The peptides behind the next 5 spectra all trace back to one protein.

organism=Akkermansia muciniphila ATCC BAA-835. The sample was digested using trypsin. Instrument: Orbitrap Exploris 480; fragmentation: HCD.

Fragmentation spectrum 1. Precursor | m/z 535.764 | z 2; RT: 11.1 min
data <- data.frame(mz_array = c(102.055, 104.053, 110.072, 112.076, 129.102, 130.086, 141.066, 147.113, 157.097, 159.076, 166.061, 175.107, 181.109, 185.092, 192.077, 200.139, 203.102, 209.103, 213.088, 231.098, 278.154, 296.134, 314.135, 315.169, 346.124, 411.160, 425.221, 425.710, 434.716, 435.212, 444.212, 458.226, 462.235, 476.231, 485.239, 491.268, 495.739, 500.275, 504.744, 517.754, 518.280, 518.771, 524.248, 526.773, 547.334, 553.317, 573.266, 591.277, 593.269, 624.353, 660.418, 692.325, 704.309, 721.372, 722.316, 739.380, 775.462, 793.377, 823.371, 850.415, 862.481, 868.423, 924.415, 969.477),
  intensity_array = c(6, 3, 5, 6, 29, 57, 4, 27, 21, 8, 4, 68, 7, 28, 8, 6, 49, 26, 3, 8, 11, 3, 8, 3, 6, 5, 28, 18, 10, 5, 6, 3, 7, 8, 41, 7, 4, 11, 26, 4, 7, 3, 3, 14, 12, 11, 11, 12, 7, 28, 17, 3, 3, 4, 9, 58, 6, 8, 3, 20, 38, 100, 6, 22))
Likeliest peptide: TTEDAKFMK, probability 99%
Fragment ions: y1 = 147.11, y2 = 278.15, y3 = 425.22, y4 = 553.32, y5 = 624.35, y6 = 739.38, y7 = 868.42, y7(2+) = 434.72, y8 = 969.48, y8(2+) = 485.24, b2 = 203.10, b7 = 793.38, b8 = 924.42, y1-H2O = 129.10, y1-NH3 = 130.09, y6-H2O = 721.37, y7-H2O = 850.42, y7-H2O(2+) = 425.71, y8-H2O(2+) = 476.23, b2-H2O = 185.09, b3-H2O = 314.14, a2 = 175.11, int. AK = 200.14, int. TE-H2O = 213.09, int. TE = 231.10, int. TED = 346.12, int. EDAK = 444.21, int. DAKF = 462.24, Imm-E = 102.06, Imm-M = 104.05

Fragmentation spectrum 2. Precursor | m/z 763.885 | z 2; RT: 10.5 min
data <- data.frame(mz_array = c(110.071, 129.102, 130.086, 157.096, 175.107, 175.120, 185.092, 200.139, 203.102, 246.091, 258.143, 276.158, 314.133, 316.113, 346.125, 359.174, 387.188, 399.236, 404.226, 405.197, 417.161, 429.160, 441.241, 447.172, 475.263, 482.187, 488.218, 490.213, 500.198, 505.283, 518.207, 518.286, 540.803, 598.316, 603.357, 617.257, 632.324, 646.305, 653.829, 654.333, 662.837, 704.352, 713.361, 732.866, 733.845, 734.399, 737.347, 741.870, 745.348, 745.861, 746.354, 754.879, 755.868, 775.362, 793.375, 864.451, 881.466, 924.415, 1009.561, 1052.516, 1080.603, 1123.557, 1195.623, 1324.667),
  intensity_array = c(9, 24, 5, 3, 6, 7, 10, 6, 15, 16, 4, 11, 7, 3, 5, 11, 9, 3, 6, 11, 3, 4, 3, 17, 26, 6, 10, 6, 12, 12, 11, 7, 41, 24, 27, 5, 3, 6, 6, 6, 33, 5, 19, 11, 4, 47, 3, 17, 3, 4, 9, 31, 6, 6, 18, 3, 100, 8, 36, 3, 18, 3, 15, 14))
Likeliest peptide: TTEDAKFMKAQTR, probability 99%
Fragment ions: y1 = 175.12, y3 = 404.23, y4 = 475.26, y5 = 603.36, y6 = 734.40, y7 = 881.47, y7(2+) = 441.24, y8 = 1009.56, y8(2+) = 505.28, y9 = 1080.60, y9(2+) = 540.80, y10 = 1195.62, y10(2+) = 598.32, y11 = 1324.67, y11(2+) = 662.84, y12(2+) = 713.36, b2 = 203.10, b4 = 447.17, b5 = 518.21, b6 = 646.31, b7 = 793.38, b8 = 924.42, b9 = 1052.52, y11-H2O(2+) = 653.83, y12-H2O(2+) = 704.35, b2-H2O = 185.09, b3-H2O = 314.13, b4-H2O = 429.16, b5-H2O = 500.20, b7-H2O = 775.36, a2 = 175.11, a5 = 490.21, prec-H2O(2+) = 754.88, int. AK = 200.14, int. EDA = 316.11, int. TED = 346.13, int. TEDA = 417.16, y11-H2O(2+)+i = 654.33

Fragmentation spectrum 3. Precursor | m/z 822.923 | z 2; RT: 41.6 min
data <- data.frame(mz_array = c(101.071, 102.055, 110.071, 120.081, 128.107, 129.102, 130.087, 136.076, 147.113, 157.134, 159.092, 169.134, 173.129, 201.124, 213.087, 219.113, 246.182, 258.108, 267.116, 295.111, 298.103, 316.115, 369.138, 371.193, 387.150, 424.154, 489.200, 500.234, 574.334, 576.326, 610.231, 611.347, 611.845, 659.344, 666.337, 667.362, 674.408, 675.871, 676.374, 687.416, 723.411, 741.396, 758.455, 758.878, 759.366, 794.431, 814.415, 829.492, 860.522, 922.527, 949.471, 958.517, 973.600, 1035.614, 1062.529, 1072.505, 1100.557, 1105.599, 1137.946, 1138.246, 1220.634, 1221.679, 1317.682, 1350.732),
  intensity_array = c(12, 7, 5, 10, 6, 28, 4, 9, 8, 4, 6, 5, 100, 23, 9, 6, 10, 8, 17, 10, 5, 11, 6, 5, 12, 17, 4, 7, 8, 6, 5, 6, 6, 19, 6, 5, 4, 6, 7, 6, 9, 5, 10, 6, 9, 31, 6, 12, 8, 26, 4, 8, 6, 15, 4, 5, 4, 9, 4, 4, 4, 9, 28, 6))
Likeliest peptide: YMEWLKAFWSRK, probability 99%
Fragment ions: y1 = 147.11, y4 = 576.33, y6 = 794.43, y7 = 922.53, y8 = 1035.61, y9 = 1221.68, y9(2+) = 611.35, y10 = 1350.73, y10(2+) = 675.87, y11(2+) = 741.40, b2 = 295.11, b3 = 424.15, b4 = 610.23, y1-H2O = 129.10, y1-NH3 = 130.09, y10-NH3(2+) = 667.36, a2 = 267.12, prec-NH3(2+) = 814.42, Imm-E = 102.06, Imm-F = 120.08, Imm-Y = 136.08, Imm-W = 159.09, y9(2+)+i = 611.85, y10(2+)+i = 676.37

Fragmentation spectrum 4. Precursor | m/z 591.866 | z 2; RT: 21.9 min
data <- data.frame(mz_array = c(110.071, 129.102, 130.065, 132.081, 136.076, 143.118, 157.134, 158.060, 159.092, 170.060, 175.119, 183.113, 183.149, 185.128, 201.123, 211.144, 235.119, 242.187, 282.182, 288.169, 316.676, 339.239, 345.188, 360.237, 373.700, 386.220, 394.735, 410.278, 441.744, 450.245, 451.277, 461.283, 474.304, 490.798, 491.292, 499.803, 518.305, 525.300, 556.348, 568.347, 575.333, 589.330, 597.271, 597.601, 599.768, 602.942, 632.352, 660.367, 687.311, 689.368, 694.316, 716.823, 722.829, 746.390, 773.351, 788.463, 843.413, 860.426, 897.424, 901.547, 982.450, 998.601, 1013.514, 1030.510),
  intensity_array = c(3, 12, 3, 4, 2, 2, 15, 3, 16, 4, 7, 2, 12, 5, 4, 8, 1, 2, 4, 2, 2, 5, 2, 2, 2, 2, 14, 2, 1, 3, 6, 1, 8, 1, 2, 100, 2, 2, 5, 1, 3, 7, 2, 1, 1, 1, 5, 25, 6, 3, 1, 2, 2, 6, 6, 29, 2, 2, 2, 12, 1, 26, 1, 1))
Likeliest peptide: ALPLKADSIVR, probability 99%
Fragment ions: y1 = 175.12, y4 = 474.30, y5 = 589.33, y6 = 660.37, y7 = 788.46, y7(2+) = 394.74, y8 = 901.55, y8(2+) = 451.28, y9 = 998.60, y9(2+) = 499.80, y10(2+) = 556.35, b2 = 185.13, b3 = 282.18, y7-NH3(2+) = 386.22, y9-H2O(2+) = 490.80, y9-NH3(2+) = 491.29, a2 = 157.13, int. SI-H2O = 183.11, int. LP-CO = 183.15, int. SI = 201.12, int. LP = 211.14, int. LK = 242.19, int. PLK = 339.24, int. PLKA = 410.28, int. PLKAD = 525.30
Probable second peptide in the scan: WGGSEKGHVNYPHWSTVGLNGGGGGTGKR/5 at m/z 591.29, with y3 = 360.24, y4 = 461.28, y5 = 518.31, y7 = 632.35, y8 = 689.37, y9 = 746.39

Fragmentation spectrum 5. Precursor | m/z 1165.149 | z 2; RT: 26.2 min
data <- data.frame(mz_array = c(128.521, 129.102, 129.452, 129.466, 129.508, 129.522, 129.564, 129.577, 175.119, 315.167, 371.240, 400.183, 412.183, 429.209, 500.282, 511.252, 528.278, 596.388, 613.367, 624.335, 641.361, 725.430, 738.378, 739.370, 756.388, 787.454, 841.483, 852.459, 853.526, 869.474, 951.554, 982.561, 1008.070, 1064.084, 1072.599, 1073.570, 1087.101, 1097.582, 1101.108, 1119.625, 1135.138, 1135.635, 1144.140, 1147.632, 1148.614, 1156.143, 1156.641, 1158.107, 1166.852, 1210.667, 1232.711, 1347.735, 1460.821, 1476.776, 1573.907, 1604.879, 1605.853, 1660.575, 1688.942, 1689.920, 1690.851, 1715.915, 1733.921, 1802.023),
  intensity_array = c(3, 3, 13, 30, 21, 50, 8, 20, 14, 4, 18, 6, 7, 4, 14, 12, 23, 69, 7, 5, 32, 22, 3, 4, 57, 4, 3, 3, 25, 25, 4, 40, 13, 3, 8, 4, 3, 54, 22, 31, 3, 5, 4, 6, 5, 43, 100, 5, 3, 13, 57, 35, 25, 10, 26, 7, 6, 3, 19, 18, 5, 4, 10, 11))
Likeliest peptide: KGENVIDILDLHEKEPKPVR, probability 99%
Fragment ions: y1 = 175.12, y3 = 371.24, y5 = 596.39, y6 = 725.43, y7 = 853.53, y9 = 1119.63, y10 = 1232.71, y12 = 1460.82, y13 = 1573.91, y13(2+) = 787.45, y14 = 1688.94, y15 = 1802.02, y17(2+) = 1008.07, y18(2+) = 1072.60, y19(2+) = 1101.11, b3 = 315.17, b4 = 429.21, b5 = 528.28, b6 = 641.36, b7 = 756.39, b8 = 869.47, b9 = 982.56, b10 = 1097.58, b11 = 1210.67, b12 = 1347.74, b13 = 1476.78, b14 = 1604.88, b15 = 1733.92, y18-NH3(2+) = 1064.08, b4-NH3 = 412.18, b5-NH3 = 511.25, b6-NH3 = 624.34, b7-H2O = 738.38, b7-NH3 = 739.37, b15-H2O = 1715.92, a5 = 500.28, a6 = 613.37, a8 = 841.48, prec-H2O(2+) = 1156.14, prec-NH3(2+) = 1156.64, int. GENV = 400.18

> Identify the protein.
Beta-galactosidase (Amuc_0771, B2UQ71).

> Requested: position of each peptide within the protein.
TTEDAKFMK (164-172), TTEDAKFMKAQTR (164-176), YMEWLKAFWSRK (215-226), ALPLKADSIVR (525-535), KGENVIDILDLHEKEPKPVR (603-622).

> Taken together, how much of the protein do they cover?
9%, that is 56 of 643 residues.